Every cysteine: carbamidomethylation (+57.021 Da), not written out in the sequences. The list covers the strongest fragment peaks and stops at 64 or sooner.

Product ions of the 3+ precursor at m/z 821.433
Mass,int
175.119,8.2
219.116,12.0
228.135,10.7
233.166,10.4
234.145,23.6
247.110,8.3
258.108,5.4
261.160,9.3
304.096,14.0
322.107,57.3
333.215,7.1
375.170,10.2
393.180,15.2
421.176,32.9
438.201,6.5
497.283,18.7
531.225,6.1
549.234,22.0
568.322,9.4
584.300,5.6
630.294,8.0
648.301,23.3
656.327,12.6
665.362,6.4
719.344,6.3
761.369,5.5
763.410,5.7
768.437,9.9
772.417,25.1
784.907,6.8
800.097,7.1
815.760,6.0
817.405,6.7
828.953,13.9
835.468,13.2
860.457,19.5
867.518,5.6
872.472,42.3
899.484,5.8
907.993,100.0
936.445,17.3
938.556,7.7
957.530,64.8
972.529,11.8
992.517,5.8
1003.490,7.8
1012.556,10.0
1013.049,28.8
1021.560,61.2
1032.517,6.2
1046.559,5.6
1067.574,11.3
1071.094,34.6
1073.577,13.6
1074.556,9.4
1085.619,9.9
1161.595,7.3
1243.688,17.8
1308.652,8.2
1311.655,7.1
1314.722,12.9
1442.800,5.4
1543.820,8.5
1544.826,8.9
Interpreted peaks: y2 +SK 234.145 | y3 +V 333.215 | y6 +NFA 665.362 | y8 +GI 835.468 | y9 +H 972.529 | y10 +T 1073.577 | y12 +GL 1243.688 | y13 +A 1314.722 | y15 +TQ 1543.820 | y15(2+) 772.417 | y16(2+) +I 828.953 | y17(2+) +S 872.472 | y18(2+) +A 907.993 | y19(2+) +V 957.530 | y20(2+) +Q 1021.560 | y21(2+) +V 1071.094 | b3 +SSM(+15.99) 322.107 | b4 +V 421.176 | b5 +Q 549.234 | b6 +V 648.301 | b7 +A 719.344 | y15-18(2+) 763.410 | y18-17(2+) 899.484 | y20-18(2+) 1012.556 | y20-17(2+) 1013.049 | b3-64 258.108 | b3-18 304.096 | b5-18 531.225 | b6-18 630.294 | b10-17 1003.490 | a4 393.180 | prec-64(3+) 800.097 | prec-17(3+) 815.760 | internal-M(+15.99)V-28 219.116 | internal-VQ 228.135 | internal-M(+15.99)V 247.110 | internal-M(+15.99)VQ 375.170 | y15+i 1544.826
Candidates:
#1 SSM(+15.99)VQVASITQAGLTHGINFAVSK (0.99)
Theoretical neutral mass: 2461.2635 Da
Explained intensity: 77%
Protein match: Phosphatidylinositide phosphatase SAC2 (INPP5F, Q9Y2H2)
Taxon: Homo sapiens

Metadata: The origin of the sample is Homo sapiens. The sample: material: glioblastoma cell line cells. Fragmentation | HCD.